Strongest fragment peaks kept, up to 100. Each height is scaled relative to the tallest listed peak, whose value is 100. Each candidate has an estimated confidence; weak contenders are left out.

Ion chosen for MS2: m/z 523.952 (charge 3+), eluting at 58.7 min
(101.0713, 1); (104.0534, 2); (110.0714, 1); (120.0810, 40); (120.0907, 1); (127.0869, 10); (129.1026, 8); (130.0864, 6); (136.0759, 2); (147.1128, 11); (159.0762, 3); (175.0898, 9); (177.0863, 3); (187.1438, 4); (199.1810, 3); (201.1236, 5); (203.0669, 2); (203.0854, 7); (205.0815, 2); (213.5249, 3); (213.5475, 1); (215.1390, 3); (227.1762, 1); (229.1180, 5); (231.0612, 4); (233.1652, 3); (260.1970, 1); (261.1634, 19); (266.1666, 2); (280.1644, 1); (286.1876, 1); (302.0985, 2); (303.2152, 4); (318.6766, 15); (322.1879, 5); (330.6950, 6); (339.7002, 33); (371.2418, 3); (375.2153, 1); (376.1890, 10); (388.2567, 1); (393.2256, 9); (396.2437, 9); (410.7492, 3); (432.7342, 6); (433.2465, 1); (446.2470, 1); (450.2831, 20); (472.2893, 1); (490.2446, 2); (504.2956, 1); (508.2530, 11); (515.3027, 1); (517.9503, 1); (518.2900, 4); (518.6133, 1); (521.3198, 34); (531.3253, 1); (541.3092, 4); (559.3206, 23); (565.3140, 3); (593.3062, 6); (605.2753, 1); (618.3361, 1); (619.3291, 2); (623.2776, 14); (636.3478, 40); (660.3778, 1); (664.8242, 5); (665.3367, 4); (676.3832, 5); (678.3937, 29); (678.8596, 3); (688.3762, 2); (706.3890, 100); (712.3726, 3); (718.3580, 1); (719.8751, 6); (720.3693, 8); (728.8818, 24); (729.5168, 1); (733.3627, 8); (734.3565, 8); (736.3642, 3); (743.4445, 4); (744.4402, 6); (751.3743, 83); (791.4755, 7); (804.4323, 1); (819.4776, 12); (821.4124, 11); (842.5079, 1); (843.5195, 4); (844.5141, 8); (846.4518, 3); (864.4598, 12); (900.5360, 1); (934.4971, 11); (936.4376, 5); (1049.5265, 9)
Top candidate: ITRTSFLDDAFRK
Conf.: confident
Modifications: none; Molecular formula: C70H112N20O21; Bond coverage: 12 of 12; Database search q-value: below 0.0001; Protein match: Cytoplasmic dynein 1 heavy chain 1 (Dync1h1, Q9JHU4); Location: 3607-3619; Precursor neutral mass: 1568.834 Da; Order taken from the database: none
Identified fragments: y1 at 147.1128, y2 at 303.2152, y3 at 450.2831, y4 at 521.3198, y4++ at 261.1634, y5 at 636.3478, y5++ at 318.6766, y6 at 751.3743, y6++ at 376.1890, y7 at 864.4598, y7++ at 432.7342, y12++ at 728.8818, b2 at 215.1390, b3 at 371.2418, b4 at 472.2893, b5 at 559.3206, b5++ at 280.1644, b6 at 706.3890, b7 at 819.4776, b8 at 934.4971, b9 at 1049.5265, b12++ at 712.3726, y1-H2O at 129.1026, y1-NH3 at 130.0864, y2-NH3 at 286.1876, y4-NH3 at 504.2956, y5-H2O at 618.3361, y6-H2O at 733.3627, y7-H2O at 846.4518, y12-H2O++ at 719.8751, y12-NH3++ at 720.3693, b5-H2O at 541.3092, b6-H2O at 688.3762, a2 at 187.1438, a5 at 531.3253, a6 at 678.3937, a7 at 791.4755, precursor-H2O+++ at 517.9503, int. LD-CO at 201.1236, int. DD-CO at 203.0669, int. LD at 229.1180, int. DD at 231.0612, int. DDA at 302.0985, int. AFR at 375.2153, int. DAFR at 490.2446, imm(F) at 120.0810

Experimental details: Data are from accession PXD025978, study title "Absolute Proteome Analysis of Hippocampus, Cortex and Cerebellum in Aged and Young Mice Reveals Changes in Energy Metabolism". Sample origin: Mus musculus. Sample conditions: strain: C57BL/10J; extract: SDS lysate, MED FASP LysC and trypsin digest. Proteins were subjected to digestion with trypsin. The fragmentation method was HCD, and the measurements were made on Q Exactive HF.